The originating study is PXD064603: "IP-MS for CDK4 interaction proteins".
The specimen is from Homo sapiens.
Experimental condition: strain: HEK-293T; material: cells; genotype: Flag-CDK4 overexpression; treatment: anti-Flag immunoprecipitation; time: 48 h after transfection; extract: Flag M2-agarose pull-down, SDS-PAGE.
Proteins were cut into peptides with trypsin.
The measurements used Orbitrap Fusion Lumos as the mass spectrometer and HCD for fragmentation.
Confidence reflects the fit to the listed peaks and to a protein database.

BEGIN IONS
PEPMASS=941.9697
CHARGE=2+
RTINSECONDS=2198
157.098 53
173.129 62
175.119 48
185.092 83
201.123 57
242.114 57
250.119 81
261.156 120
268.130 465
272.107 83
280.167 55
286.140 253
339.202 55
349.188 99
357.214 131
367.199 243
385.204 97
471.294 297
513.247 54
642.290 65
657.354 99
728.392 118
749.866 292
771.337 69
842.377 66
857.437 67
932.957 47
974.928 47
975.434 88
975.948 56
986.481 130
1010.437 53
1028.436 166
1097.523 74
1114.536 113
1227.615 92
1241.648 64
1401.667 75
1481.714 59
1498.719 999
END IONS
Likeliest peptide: SPTVPC(pam)LQEEAGEPLGGK 90%
Modifications: propionamide on C6
Formula: C80H131N21O29S
Explained intensity: 81%
Bonds covered: 12 of 17
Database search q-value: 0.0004
Protein: Pleckstrin homology domain-containing family G member 3 (PLEKHG3, A1L390)
Protein's organism: Homo sapiens
Neutral mass: 1881.925 Da
Fragment annotation: 261.156 = y3, 471.294 = y5, 657.354 = y7, 728.392 = y8, 857.437 = y9, 986.481 = y10, 1114.536 = y11, 1227.615 = y12, 1401.667 = y13, 1498.719 = y14, 749.866 = y14²⁺, 185.092 = b2, 286.140 = b3, 385.204 = b4, 357.214 = y4-NH3, 1097.523 = y11-NH3, 268.130 = b3-H2O, 367.199 = b4-H2O, 157.098 = a2, 932.957 = parent-H2O²⁺, 173.129 = int TV-CO, 201.123 = int TV, 272.107 = int PC(pam), 513.247 = int PC(pam)LQ, 642.290 = int PC(pam)LQE, 771.337 = int PC(pam)LQEE